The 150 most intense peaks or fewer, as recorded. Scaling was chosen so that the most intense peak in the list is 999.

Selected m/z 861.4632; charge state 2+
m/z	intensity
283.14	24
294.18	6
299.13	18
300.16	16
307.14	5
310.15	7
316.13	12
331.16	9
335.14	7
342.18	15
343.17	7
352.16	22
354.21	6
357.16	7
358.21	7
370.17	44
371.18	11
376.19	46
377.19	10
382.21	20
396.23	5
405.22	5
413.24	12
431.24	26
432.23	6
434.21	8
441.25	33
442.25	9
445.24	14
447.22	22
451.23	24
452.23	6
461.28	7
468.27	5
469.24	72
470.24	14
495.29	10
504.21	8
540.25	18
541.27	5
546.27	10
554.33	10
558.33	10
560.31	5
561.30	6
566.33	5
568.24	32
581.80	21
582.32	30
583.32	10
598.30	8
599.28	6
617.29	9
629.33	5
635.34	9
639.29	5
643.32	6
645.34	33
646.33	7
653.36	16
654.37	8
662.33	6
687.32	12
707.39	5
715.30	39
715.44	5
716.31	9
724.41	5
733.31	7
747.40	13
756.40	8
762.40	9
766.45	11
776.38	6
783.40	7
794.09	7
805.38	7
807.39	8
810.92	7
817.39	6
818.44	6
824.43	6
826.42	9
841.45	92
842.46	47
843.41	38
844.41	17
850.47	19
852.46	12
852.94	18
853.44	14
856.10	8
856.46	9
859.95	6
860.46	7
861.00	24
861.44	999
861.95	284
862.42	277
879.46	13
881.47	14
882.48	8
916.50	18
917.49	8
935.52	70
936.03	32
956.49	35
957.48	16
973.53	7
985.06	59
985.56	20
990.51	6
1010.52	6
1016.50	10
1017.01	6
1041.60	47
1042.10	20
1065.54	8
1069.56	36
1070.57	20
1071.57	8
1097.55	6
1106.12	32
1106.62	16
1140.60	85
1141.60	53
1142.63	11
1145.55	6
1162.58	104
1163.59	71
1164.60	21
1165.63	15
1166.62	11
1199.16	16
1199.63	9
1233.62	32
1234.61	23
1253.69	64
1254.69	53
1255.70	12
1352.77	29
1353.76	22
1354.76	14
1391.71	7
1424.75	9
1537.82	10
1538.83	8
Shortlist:
#1 SPGGAVIAIDPWLSNPK, 99%
PTMs: none
Chemical formula: C79H124N20O23
Matched intensity: 26%
Backbone bonds with an ion: 11 of 16
Source protein: UPF0173 metal-dependent hydrolase MXAN_1394 (MXAN_1394, Q1DCH2)
Protein's organism: Myxococcus xanthus
Neutral mass: 1720.912 Da
Order not shown by the fragments: S1-P2, P11-W12, N15-K17
Matched peaks: 358.21 [y3] | 445.24 [y4] | 558.33 [y5] | 841.45 [y7] | 956.49 [y8] | 1069.56 [y9] | 1140.60 [y10] | 1253.69 [y11] | 1352.77 [y12] | 1537.82 [y15] | 299.13 [b4] | 370.17 [b5] | 469.24 [b6] | 582.32 [b7] | 653.36 [b8] | 766.45 [b9] | 881.47 [b10] | 824.43 [y7-NH3] | 352.16 [b5-H2O] | 451.23 [b6-H2O] | 635.34 [b8-H2O] | 342.18 [a5] | 441.25 [a6] | 554.33 [a7] | 852.46 [prec-H2O++] | 852.94 [prec-NH3++] | 283.14 [int PGGA] | 300.16 [int AID] | 382.21 [int PGGAV] | 413.24 [int IAID] | 495.29 [int PGGAVI] | 598.30 [int PWLSN] | 371.18 [b5 isotope] | 442.25 [a6 isotope] | 470.24 [b6 isotope] | 842.46 [y7 isotope] | 853.44 [prec-NH3++ isotope] | 882.48 [b10 isotope] | 1070.57 [y9 isotope] | 1071.57 [y9 2nd isotope] | 1141.60 [y10 isotope] | 1254.69 [y11 isotope] | 1255.70 [y11 2nd isotope] | 1538.83 [y15 isotope]

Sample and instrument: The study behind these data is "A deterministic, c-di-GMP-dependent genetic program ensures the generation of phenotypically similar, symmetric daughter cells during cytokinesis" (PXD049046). The sample is from Myxococcus xanthus. Proteolytic enzyme: trypsin. MS2 spectra: HCD, acquired on Orbitrap Exploris 480.